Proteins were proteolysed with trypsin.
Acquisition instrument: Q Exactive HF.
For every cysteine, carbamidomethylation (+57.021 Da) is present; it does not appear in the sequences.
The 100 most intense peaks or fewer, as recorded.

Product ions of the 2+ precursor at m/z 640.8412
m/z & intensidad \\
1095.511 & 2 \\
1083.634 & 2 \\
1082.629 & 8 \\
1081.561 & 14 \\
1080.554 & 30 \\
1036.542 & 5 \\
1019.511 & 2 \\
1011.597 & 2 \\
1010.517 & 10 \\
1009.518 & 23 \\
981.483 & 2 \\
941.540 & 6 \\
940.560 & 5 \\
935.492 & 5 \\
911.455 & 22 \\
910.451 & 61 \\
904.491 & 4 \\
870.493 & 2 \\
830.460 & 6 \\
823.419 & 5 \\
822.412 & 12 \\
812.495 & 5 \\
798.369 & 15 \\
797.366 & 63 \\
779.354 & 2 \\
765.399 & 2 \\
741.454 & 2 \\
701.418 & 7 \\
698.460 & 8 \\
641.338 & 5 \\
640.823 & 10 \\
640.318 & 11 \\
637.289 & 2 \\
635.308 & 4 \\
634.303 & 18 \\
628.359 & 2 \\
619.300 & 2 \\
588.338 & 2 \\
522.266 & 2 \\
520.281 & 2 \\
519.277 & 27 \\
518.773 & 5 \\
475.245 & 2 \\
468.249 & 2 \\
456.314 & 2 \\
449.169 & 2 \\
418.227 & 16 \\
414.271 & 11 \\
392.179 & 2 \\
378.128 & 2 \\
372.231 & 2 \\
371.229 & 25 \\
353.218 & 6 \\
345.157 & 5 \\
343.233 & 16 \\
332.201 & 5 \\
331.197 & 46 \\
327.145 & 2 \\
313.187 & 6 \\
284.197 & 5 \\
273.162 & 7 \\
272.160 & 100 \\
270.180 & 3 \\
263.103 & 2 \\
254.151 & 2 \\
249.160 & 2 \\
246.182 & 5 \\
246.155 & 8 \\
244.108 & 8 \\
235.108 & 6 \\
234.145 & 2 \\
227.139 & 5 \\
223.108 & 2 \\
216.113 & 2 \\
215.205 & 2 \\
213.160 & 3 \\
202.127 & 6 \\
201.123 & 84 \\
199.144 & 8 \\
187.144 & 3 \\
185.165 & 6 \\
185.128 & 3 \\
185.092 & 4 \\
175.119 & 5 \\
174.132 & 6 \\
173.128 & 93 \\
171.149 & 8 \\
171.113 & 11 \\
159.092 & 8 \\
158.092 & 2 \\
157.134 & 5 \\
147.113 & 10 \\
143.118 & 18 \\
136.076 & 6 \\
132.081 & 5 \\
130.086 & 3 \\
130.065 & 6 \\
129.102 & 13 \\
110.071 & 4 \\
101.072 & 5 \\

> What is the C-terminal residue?
That is lysine (K).

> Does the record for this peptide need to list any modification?
No, there is none to report.

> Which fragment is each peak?
272.160 -> b3 | 173.128 -> a2 | 201.123 -> b2 | 797.366 -> y7 | 910.451 -> y8 | 331.197 -> y3 | 1080.554 -> y10 | 519.277 -> y5 | 371.229 -> b4 | 1009.518 -> y9 | 911.455 -> y8 M+1 | 634.303 -> y6 | 143.118 -> AV-28 internal | 343.233 -> a4 | 418.227 -> y4 | 798.369 -> y7 M+1 | 1081.561 -> y10 M+1 | 129.102 -> y1-18 | 171.113 -> AV internal | 1010.517 -> y9 M+1 | 147.113 -> y1 | 273.162 -> b3 M+1 | 136.076 -> imm Y | 313.187 -> y3-18 | 185.165 -> VI-28 internal | 353.218 -> b4-18 | 174.132 -> a2 M+1 | 202.127 -> b2 M+1 | 284.197 -> LAV internal | 157.134 -> LA-28 internal | 332.201 -> y3 M+1 | 185.092 -> SP internal | 635.308 -> y6 M+1 | 185.128 -> LA internal | 130.086 -> y1-17 | 213.160 -> VI internal | 234.145 -> y2 | 254.151 -> b3-18 | 779.354 -> y7-18 | 372.231 -> b4 M+1 | 520.281 -> y5 M+1 | 392.179 -> IYD internal

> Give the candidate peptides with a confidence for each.
SLAVIYDTSPSK
Conf.: 0.99
Further peaks fit a co-eluting peptide: VVAAGANPVLITR [z=2] - 175.119 -> y1 | 199.144 -> b2 | 270.180 -> b3 | 698.460 -> y6 | 812.495 -> y7 | 940.560 -> y9 | 1011.597 -> y10 | 1082.629 -> y11